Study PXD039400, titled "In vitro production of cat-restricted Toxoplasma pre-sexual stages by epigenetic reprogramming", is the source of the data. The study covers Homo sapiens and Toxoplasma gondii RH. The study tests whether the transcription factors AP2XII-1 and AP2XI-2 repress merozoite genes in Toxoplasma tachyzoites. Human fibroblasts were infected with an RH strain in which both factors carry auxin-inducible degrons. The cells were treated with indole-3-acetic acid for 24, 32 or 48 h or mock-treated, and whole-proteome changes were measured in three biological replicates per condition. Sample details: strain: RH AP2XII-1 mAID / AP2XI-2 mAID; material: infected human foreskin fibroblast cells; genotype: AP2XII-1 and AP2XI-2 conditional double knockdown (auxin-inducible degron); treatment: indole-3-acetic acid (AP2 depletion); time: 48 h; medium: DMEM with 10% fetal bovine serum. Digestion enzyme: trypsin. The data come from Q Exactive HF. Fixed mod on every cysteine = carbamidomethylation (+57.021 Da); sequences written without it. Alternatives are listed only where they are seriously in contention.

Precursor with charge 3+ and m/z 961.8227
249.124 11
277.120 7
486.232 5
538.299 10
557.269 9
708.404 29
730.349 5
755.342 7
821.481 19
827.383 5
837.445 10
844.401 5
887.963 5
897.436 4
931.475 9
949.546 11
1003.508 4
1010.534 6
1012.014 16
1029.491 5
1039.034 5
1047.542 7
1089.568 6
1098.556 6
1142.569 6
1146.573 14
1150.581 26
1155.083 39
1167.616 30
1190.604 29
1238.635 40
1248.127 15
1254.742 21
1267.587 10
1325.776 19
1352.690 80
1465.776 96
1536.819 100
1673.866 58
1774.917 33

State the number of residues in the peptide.
25 residues long.

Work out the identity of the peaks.
ion	m/z
y13+	1536.819
y12+	1465.776
y11+	1352.690
y14+	1673.866
y10+	1238.635
y20++	1155.083
y15+	1774.917
y9+	1167.616
y21++	1190.604
y6+	708.404
y9-NH3+	1150.581
y7+	821.481
y17++	1012.014
y20-NH3++	1146.573
a2+	249.124
y8+	949.546
y14++	837.445
y4+	538.299
b5-H2O+	557.269
y18++	1047.542
b2+	277.120
y19-NH3++	1089.568
b4-H2O+	486.232
y15++	887.963
y18-NH3++	1039.034
y17-NH3++	1003.508

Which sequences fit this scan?
EFLNANTATFTHALNAW(+31.99)QLGLSIYR
Estimated confidence: probable, 90%